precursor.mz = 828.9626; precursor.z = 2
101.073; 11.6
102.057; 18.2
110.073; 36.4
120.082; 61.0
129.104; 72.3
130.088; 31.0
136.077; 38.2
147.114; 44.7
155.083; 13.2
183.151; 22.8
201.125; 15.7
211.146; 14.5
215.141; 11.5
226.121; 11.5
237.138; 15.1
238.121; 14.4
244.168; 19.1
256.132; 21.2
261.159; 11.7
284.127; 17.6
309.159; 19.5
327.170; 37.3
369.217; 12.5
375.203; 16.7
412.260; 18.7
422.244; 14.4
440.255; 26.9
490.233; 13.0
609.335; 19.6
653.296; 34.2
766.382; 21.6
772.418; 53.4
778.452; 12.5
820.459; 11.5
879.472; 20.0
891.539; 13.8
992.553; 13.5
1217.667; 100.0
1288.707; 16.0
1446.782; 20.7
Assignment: LPGTAPKLLIYDNNK (prob. 90%)
PTMs: none
Elemental formula: C76H125N19O22
Matched intensity: 53%
Cleavages seen: 11 of 14
Species: Homo sapiens
Precursor neutral mass: 1655.911 Da
Stretches of unproven order: L1-P2, G3-T4, P6-K7
Assignments:
129.104: y1-H2O
130.088: y1-NH3
136.077: immonium Y
147.114: y1
155.083: int(PG)
183.151: a2
211.146: b2
238.121: int(PGT-H2O)
256.132: int(PGT)
261.159: y2
327.170: int(PGTA)
369.217: b4
375.203: y3
412.260: a5
422.244: b5-H2O
440.255: b5
490.233: y4
653.296: y5
766.382: y6
820.459: precursor-NH3++
879.472: y7
992.553: y8

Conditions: Taxon: Homo sapiens. Recorded for this sample: material: blood plasma; clinical group: obesity; extract: undepleted plasma digest. Ions fragmented via HCD.